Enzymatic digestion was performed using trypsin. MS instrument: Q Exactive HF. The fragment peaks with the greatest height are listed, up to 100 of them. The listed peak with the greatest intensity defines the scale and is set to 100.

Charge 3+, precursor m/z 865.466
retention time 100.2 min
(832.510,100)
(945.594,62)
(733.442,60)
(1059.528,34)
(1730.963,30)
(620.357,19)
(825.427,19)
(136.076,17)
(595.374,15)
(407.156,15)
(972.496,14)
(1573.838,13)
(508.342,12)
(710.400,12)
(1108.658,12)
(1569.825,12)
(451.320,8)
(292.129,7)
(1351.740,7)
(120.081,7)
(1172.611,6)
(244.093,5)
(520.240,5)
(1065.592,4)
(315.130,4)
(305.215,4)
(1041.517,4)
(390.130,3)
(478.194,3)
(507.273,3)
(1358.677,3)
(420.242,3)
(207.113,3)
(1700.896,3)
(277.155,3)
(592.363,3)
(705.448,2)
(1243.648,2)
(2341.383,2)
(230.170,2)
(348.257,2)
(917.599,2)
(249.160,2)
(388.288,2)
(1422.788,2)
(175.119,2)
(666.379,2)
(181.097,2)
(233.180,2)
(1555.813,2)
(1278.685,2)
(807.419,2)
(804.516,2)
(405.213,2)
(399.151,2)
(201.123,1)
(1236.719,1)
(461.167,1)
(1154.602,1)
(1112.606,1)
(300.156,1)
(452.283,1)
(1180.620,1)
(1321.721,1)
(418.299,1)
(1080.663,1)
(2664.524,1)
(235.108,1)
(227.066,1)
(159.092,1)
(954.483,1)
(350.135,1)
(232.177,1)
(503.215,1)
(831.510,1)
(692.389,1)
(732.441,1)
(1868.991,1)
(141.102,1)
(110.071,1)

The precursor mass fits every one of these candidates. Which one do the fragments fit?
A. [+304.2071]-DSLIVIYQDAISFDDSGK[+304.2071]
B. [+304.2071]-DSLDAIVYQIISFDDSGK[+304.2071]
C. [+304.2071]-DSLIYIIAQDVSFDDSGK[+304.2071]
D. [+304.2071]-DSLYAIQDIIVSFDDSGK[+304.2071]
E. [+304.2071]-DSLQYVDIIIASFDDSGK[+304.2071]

A. Matched b and y ions per candidate: 20 for A, 12 for B, 11 for C, 10 for D and 12 for E.

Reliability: near certain
Identified fragments:
b5	832.51
b6	945.59
b4	733.44
y7	1059.53
b3	620.36
y5	825.43
immonium Y	136.08
y3	595.37
int YQD	407.16
y6	972.50
y2	508.34
y4	710.40
b7	1108.66
y1	451.32
int YQ	292.13
b9	1351.74
immonium F	120.08
y8	1172.61
int QD	244.09
int IYQD	520.24
int QDA	315.13
tag ion	305.22
y7-H2O	1041.52
int YQDA	478.19
b2	507.27
y10	1358.68
b1	420.24
int SF-CO	207.11
int IY	277.16
a3	592.36
a4	705.45
y9	1243.65
a6	917.60
int IY-CO	249.16
b10	1422.79
y5-H2O	807.42
a5	804.52
int IYQ	405.21
int SL	201.12
b8	1236.72
y8-H2O	1154.60
int DAI	300.16
a7	1080.66
int SF	235.11
y6-H2O	954.48
int SFD	350.14
y4-H2O	692.39